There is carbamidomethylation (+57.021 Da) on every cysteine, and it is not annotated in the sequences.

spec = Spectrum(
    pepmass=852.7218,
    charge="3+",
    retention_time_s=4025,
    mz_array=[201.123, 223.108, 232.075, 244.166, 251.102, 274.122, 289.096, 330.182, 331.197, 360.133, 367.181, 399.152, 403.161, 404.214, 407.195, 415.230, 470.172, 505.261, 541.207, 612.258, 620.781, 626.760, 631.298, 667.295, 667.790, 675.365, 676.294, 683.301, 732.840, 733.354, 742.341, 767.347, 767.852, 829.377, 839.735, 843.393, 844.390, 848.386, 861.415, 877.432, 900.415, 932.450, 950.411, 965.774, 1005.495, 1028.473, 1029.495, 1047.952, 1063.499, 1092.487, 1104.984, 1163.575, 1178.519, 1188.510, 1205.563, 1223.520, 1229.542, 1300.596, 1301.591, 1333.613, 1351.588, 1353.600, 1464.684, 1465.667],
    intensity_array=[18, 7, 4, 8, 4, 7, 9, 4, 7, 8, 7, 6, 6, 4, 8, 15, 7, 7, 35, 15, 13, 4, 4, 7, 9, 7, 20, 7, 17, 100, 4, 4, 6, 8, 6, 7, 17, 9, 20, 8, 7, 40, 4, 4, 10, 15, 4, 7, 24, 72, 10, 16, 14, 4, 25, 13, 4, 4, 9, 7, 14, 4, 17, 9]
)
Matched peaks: 201.123: b2, 232.075: internal-CA, 244.166: y2, 274.122: internal-CL, 289.096: internal-CQ, 330.182: b3-H2O, 331.197: y3, 360.133: internal-CAQ, 367.181: y7++, 403.161: internal-PMSS, 505.261: y5, 667.295: b11-H2O++, 667.790: b11-NH3++, 675.365: b6, 676.294: b11++, 732.840: b12++, 733.354: y7, 843.393: y8-H2O, 844.390: y8-NH3, 861.415: y8, 932.450: y9, 950.411: b8, 1047.952: y18++, 1063.499: b9, 1092.487: y10, 1104.984: y19++, 1178.519: y20++, 1205.563: y11, 1223.520: b10, 1333.613: y12, 1351.588: b11, 1464.684: b12
Best match: VTFNGRDCLCQLCAQPMSSSPK (near certain, 99%)
PTMs: only the fixed ones
Calculated monoisotopic mass: 2555.1389 Da
Share of listed intensity explained: 67%
Organism: Homo sapiens
Neutral mass: 2555.144 Da

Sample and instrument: Taxon: Homo sapiens. Sample details: strain: U2OS; extract: His10-SUMO-2 conjugate purification (denaturing). Digestion enzyme: trypsin. Fragmentation type: HCD.